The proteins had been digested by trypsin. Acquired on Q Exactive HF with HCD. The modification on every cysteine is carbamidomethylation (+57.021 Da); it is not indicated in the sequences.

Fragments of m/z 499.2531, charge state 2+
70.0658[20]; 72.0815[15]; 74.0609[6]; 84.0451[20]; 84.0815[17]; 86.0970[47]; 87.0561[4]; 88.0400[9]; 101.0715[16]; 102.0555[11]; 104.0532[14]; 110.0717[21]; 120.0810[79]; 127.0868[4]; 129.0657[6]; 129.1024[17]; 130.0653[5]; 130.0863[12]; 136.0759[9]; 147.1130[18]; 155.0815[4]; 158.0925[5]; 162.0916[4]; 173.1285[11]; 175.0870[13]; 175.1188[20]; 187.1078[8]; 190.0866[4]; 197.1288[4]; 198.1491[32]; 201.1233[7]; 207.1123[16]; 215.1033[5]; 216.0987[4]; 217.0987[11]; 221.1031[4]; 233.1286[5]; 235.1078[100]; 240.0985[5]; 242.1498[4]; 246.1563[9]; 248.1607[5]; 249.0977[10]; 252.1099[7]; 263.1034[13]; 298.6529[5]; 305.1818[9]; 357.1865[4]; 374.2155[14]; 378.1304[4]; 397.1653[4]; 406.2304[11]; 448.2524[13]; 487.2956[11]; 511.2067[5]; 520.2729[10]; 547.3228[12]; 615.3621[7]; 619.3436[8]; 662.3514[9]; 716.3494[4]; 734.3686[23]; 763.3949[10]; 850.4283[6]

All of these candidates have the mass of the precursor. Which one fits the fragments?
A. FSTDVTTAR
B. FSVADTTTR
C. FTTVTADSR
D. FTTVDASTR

Option: A; peptide: FSTDVTTAR. Number of matched b and y ions: 8 for A, 4 for B, 2 for C and 2 for D.

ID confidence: 0.99
Peaks accounted for:
m/z 235.1078: b2
m/z 120.0810: F immonium
m/z 175.1188: y1
m/z 207.1123: a2
m/z 72.0815: V immonium
m/z 448.2524: y4
m/z 547.3228: y5
m/z 217.0987: b2-H2O
m/z 763.3949: y7
m/z 88.0400: D immonium
m/z 246.1563: y2
m/z 662.3514: y6
m/z 850.4283: y8
m/z 74.0609: T immonium
m/z 158.0925: y1-NH3
Probably mixed in: DFDVNTGTK/2 at m/z 498.74, with y1 147.1130, y2 248.1607, b2 263.1034, y3 305.1818, b3 378.1304, y4 406.2304, y5 520.2729, y6 619.3436, y7 734.3686